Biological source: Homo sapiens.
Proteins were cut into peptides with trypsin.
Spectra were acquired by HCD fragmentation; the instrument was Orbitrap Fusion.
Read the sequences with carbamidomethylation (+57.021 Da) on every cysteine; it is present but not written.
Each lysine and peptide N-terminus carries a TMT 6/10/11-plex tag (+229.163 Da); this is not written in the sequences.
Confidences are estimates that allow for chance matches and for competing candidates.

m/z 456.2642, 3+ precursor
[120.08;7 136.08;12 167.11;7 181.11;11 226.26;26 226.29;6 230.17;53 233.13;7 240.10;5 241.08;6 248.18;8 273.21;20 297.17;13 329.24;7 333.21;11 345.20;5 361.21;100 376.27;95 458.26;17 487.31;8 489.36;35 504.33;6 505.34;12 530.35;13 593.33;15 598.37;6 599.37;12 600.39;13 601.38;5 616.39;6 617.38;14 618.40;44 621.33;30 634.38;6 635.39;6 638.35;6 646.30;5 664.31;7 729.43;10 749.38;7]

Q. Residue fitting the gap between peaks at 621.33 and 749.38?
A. The step is 128.05; glutamine (Q) has residue mass 128.06 and matches it.

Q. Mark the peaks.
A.
y1 +K: 376.27
y2 +I: 489.36
y3 +E: 618.40
b1 +M: 361.21
b2 +P: 458.26
b3 +Y: 621.33
b4 +Q: 749.38
y3-H2O: 600.39
y3-NH3: 601.38
y4-NH3: 729.43
a1: 333.21
a3: 593.33
Y immonium: 136.08
whole tag: 230.17

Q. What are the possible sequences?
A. MPYQEIK [near certain]